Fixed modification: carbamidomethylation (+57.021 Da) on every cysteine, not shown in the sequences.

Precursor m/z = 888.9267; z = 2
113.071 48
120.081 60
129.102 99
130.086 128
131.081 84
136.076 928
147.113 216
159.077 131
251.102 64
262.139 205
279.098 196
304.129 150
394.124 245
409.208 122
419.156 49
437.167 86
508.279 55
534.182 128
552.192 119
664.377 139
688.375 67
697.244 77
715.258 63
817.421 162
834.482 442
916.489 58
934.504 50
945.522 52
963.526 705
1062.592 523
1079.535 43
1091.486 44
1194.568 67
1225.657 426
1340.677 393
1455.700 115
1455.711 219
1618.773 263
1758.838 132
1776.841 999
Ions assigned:
147.113,y1 +K
262.139,y2 +D
409.208,y3 +F
508.279,y4 +V
664.377,y5 +R
834.482,y7 +GL
963.526,y8 +E
1062.592,y9 +V
1225.657,y10 +Y
1340.677,y11 +D
1455.711,y12 +D
1618.773,y13 +Y
159.077,b2 +GT
437.167,b4 +YD
552.192,b5 +D
715.258,b6 +Y
129.102,y1-H2O
130.086,y1-NH3
945.522,y8-H2O
304.129,b3-H2O
419.156,b4-H2O
534.182,b5-H2O
697.244,b6-H2O
131.081,a2
1776.841,parent
251.102,int(YD-CO)
279.098,int(YD)
394.124,int(YDD)
120.081,imm(F)
136.076,imm(Y)
Proposed peptides: {"GTYDDYVEGLRVFDK": "99%"}
Theoretical neutral mass: 1775.8366 Da
Mass error: +1.2 ppm
Explained intensity: 90%
Observed mass: 1775.839 Da
Stretches of unproven order: G1-T2, G9-L10

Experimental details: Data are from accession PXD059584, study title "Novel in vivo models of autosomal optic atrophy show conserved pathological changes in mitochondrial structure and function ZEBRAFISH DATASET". Species of origin: Danio rerio. The sample: material: larval heads. Digestion: trypsin. Acquisition was done on Q Exactive. Charge deconvolution was applied to those fragments whose charge was readable.